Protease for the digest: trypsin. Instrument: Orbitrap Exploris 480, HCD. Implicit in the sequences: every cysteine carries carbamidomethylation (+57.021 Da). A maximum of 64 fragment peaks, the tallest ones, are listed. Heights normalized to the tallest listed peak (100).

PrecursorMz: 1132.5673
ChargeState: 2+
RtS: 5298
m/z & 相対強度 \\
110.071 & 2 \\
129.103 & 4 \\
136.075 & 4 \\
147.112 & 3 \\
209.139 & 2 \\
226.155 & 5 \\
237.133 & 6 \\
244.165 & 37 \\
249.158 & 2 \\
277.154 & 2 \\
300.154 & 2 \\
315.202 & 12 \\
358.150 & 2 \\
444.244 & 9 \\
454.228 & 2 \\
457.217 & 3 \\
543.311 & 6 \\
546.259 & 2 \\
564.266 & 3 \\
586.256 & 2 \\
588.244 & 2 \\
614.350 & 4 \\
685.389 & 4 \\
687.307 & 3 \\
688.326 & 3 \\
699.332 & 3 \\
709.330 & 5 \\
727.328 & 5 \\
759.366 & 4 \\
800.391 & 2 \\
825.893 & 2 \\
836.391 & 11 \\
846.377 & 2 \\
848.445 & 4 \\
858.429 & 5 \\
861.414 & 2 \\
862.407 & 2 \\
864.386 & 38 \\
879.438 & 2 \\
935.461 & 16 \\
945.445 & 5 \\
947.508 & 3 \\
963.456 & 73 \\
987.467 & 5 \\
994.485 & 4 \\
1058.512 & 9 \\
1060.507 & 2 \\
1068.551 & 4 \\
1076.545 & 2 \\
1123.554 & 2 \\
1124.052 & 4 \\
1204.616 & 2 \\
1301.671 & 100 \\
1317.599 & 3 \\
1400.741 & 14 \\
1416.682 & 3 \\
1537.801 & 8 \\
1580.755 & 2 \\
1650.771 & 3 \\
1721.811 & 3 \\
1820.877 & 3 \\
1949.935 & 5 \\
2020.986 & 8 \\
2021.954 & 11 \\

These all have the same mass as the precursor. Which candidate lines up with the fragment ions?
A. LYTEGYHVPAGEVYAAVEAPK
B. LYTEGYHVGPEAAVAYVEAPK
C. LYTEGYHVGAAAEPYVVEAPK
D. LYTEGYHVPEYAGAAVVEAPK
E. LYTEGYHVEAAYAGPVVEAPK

A, i.e. LYTEGYHVPAGEVYAAVEAPK.

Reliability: 99%
What each peak is: y(13) = 1301.671, b(8) = 963.456, b(7) = 864.386, y(2) = 244.165, y(18)-NH3++ = 935.461, y(14) = 1400.741, y(3) = 315.202, a(7) = 836.391, y(4) = 444.244, y(15) = 1537.801, b(19) = 2020.986, int(HV) = 237.133, y(5) = 543.311, y(2)-H2O = 226.155, b(8)-H2O = 945.445, b(6) = 727.328, b(18) = 1949.935, y(19)++ = 994.485, y(1)-H2O = 129.103, y(6) = 614.350, y(7) = 685.389, prec-NH3++ = 1124.052, y(8) = 848.445, Y immonium = 136.075, b(13) = 1416.682, y(9) = 947.508, a(6) = 699.332, b(16) = 1721.811, y(1) = 147.112, b(12) = 1317.599, b(15) = 1650.771, b(5) = 564.266, b(17) = 1820.877, int(GYHV) = 457.217, int(HV-CO) = 209.139, b(15)++ = 825.893, b(16)++ = 861.414, prec-H2O++ = 1123.554, a(2) = 249.158, b(7)-H2O = 846.377, H immonium = 110.071, y(17)++ = 879.438, b(5)-H2O = 546.259, int(GYH) = 358.150, int(PAGEV) = 454.228, b(2) = 277.154, b(9) = 1060.507, int(AVE) = 300.154, y(12) = 1204.616, y(10) = 1076.545